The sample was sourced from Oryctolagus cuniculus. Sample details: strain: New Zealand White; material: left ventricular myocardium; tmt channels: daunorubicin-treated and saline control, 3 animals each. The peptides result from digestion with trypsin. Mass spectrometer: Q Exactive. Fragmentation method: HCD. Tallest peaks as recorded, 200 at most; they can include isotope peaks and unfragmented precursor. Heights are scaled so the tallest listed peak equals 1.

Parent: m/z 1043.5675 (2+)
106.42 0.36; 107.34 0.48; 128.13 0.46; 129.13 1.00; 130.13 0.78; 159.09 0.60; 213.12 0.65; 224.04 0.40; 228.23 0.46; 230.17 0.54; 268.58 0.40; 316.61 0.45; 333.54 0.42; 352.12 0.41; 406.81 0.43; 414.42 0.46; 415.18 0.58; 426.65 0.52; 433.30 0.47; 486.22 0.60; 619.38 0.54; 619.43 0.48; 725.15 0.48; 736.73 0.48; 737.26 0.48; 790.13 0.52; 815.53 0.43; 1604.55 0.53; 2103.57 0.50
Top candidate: [Acetyl]-GLSDAEWQLVLNVWGK[TMT6plex]
ID confidence: strong, 90%
Mods: acetylation on the N-terminus and a TMT 6/10/11-plex tag on K16; Monoisotopic mass: 2085.1098 Da; Bond coverage: 5 of 15; Order not fixed by the main ion series: G1-L2, S3-D4, E6-V13, G15-K16
Ions assigned: 433.30 y2 +GK[TMT6plex], 619.38 y3 +W, 213.12 b2 +[Acetyl]-GL, 415.18 b4 +SD, 486.22 b5 +A, 159.09 immonium W, 230.17 tag ion, 128.13 reporter, 129.13 reporter, 130.13 reporter